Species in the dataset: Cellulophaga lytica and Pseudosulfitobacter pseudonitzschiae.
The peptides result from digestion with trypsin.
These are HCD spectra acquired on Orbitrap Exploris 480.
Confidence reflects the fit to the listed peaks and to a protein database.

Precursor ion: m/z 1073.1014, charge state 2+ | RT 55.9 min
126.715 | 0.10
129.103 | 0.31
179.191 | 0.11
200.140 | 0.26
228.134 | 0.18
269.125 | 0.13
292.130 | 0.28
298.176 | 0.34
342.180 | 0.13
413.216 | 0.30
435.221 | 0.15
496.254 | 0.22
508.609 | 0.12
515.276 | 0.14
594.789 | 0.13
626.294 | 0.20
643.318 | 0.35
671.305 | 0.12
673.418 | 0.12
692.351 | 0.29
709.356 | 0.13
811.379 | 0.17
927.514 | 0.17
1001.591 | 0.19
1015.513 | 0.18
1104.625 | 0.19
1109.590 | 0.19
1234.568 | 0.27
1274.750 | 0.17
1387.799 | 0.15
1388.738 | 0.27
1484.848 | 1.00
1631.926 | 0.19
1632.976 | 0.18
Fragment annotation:
ion	m/z
y16	1484.848
b6-H2O	643.318
y1-H2O	129.103
b4	413.216
y8	692.351
a2	200.140
b5-H2O	496.254
y12	1104.625
y17	1631.926
b2	228.134
y14	1274.750
y15	1387.799
y5	435.221
b3	342.180
First choice: NINATFPLGILTVVTGVSGSGK
Confidence in the match: 90%
Could also be: none close
Modified residues: none; Chemical formula: C96H161N25O30; Monoisotopic mass: 2144.1841 Da; Intensity explained: 52%; Bonds covered: 10 of 21; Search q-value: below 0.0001; Protein: UvrABC system protein A (Celly_2730, F0RAI4); Species: Cellulophaga lytica; Observed mass: 2144.188 Da; Stretches of unproven order: N1-I2, G9-I10, L11-V14, T15-V17, S18-K22